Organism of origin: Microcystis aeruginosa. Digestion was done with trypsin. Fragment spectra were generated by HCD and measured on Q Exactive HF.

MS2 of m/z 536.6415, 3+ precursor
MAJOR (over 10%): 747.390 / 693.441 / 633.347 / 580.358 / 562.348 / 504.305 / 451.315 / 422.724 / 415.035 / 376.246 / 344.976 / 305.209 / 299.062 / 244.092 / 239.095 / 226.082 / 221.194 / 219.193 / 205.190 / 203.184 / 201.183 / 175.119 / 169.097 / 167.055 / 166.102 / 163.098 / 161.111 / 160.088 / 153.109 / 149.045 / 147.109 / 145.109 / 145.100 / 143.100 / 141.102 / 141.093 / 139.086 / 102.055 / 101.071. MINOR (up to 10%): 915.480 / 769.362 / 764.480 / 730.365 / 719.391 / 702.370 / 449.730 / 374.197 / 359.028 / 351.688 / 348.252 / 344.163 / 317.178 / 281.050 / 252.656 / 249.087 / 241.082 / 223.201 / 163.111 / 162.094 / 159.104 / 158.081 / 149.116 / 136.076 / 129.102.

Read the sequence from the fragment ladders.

The precursor sits at m/z 536.6415 with charge 3+, so the neutral mass is 1606.903 Da.

y series read C-terminus first; origin at water plus a proton (19.018):
y1 451.315: +432.297 = K(+304.21)
y2 580.358: +129.043 = E
y3 693.441: +113.083 = L/I
y4 764.480: +71.039 = A
Last y -> MH+ (whole peptide): 843.43 = a gap that this step does not resolve

Take a proton (1.007) as the start and read the b series from the N-terminus:
b1 376.246: +375.239 = A with the terminal +304.21
b2 504.305: +128.059 = Q
b3 633.347: +129.042 = E
b4 747.390: +114.043 = N
b6 915.480: +168.090 = maybe A + P; order not shown
Difference between MH+ less water and the last b ion: 674.42 = a gap that this step does not resolve

Given the precursor mass, the b ion at 747.390 and the y ion at 764.480 break bonds that are 97.05 apart: P

The matching peptide is (itraq8)-AQENPALEK(itraq8); 1606.914 Da is its calculated mass. The masses do not tell L from I, so that choice is not read from the ladders.

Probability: 99%
Matched peaks:
101.071,Imm-Q
102.055,Imm-E
305.209,cleaved tag
348.252,a1
376.246,b1
451.315,y1
504.305,b2
562.348,y2-H2O
580.358,y2
633.347,b3
693.441,y3
719.391,a4
730.365,b4-NH3
747.390,b4
764.480,y4
915.480,b6